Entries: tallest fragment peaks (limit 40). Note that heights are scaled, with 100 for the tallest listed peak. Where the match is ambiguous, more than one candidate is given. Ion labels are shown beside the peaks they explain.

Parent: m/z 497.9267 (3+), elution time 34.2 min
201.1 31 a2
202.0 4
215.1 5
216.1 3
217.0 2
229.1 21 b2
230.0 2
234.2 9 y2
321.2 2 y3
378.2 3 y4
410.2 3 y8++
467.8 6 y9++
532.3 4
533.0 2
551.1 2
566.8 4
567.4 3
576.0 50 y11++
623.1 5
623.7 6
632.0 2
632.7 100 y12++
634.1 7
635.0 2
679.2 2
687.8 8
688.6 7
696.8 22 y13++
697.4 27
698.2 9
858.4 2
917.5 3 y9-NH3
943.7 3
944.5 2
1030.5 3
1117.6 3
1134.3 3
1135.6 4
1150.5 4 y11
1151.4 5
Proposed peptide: VEISEDRLTAGSSK
Probability: 99%
Close rivals: nothing close
Modified residues: none | Formula: C61H106N18O25 | Monoisotopic mass: 1490.7577 Da | Intensity explained: 66% | Cleavages seen: 8 of 13 | Neutral mass: 1490.758 Da

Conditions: The sample was prepared from Arabidopsis thaliana. Recorded for this sample: genotype: DCS6 overexpression (YFP tag); treatment: immunoprecipitation bait DCS6 (YFP tag). Protein cleavage by trypsin. The peptide ions were fragmented by HCD; the mass spectrometer was Orbitrap Fusion. The fragment scans are low resolution (about ±0.5 m/z).